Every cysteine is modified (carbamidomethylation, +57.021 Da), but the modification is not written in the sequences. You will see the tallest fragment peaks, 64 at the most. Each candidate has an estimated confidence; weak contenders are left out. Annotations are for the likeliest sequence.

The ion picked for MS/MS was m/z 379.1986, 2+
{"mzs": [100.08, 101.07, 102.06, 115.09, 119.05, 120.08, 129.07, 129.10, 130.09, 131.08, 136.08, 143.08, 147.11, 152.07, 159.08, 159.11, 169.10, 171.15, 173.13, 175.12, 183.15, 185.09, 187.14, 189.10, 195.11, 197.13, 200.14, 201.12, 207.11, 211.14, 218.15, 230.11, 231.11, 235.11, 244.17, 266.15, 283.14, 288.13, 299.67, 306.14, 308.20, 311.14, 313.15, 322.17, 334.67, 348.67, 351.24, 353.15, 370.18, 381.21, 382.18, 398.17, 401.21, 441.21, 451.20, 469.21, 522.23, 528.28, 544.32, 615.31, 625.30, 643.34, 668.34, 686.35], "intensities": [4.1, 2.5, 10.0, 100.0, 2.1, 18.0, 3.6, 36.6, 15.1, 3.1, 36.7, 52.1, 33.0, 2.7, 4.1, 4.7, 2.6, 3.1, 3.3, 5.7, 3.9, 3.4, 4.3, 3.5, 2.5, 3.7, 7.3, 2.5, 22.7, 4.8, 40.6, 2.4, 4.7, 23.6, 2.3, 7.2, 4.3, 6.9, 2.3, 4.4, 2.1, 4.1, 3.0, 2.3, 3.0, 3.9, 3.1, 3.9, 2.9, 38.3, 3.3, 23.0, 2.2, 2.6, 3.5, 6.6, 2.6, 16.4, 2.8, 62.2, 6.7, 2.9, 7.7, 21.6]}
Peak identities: 147.11 -> y1 +K, 218.15 -> y2 +A, 381.21 -> y3 +Y, 528.28 -> y4 +F, 615.31 -> y5 +S, 686.35 -> y6 +A, 143.08 -> b2 +AA, 230.11 -> b3 +S, 129.10 -> y1-H2O, 130.09 -> y1-NH3, 200.14 -> y2-H2O, 201.12 -> y2-NH3, 668.34 -> y6-H2O, 334.67 -> y6-H2O++, 522.23 -> b5-H2O, 115.09 -> a2, 131.08 -> AS-CO internal, 159.08 -> AS internal, 207.11 -> SF-CO internal, 235.11 -> SF internal, 283.14 -> FY-CO internal, 288.13 -> ASF-H2O internal, 306.14 -> ASF internal, 311.14 -> FY internal, 382.18 -> FYA internal, 398.17 -> SFY internal, 469.21 -> ASFY internal, 120.08 -> immonium F, 136.08 -> immonium Y
Best candidate: AASFYAK (0.99)
Calculated monoisotopic mass: 756.3806 Da
Precursor mass error: +2.6 ppm
Matched intensity: 82%
Bonds covered: 6 of 6
Protein: Pep3/Vps18/deep orange domain-containing protein (Mp_4g11360, A0AAF6B8S4)
Species: Marchantia polymorpha
Precursor neutral mass: 756.383 Da
Order taken from the database: none

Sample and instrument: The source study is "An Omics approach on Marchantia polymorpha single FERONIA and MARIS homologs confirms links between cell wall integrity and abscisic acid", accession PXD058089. Organism(s): Marchantia polymorpha. The sample: run type: fraction series; material: thallus with rhizoids; pooled conditions: Tak-1, Tak-2, Mpfer-1, Mpmri-1; extract: strong cation exchange fractionation; fraction: SCX fraction 6. Peptides were generated by digestion with trypsin. The peptide ions were fragmented by HCD; the mass spectrometer was Q Exactive Plus.